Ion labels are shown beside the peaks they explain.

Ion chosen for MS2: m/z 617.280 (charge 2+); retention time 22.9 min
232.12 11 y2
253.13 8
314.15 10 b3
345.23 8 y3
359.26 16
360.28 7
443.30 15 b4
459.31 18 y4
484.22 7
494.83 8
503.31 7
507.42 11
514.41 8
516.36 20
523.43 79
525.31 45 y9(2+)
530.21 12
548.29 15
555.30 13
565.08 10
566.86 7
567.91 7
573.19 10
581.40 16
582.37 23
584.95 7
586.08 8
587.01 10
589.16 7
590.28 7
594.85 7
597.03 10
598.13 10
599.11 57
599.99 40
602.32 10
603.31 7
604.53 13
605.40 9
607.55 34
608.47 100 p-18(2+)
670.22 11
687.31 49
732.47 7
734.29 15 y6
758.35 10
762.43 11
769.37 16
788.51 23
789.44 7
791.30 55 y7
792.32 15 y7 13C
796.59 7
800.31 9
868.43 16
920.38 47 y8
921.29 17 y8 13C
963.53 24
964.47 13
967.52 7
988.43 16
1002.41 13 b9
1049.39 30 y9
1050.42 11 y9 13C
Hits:
- ALEEGDC(cam)NLGR	99%
Modifications: carbamidomethylation on C7; Theoretical neutral mass: 1232.5456 Da; Backbone bonds with an ion: 7 of 10; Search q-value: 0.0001; Protein match: USP domain-containing protein (CHLRE_12g508250v5, A0A2K3D2Q9); Neutral mass: 1232.545 Da; Stretches of unproven order: A1-L2, D6-C7, G10-R11

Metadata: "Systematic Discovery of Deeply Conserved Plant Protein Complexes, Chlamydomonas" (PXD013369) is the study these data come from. Taxonomy: Chlamydomonas reinhardtii. Digestion: trypsin. Fragmentation: CID. Fragments were measured at unit resolution, so match them within 0.5 m/z.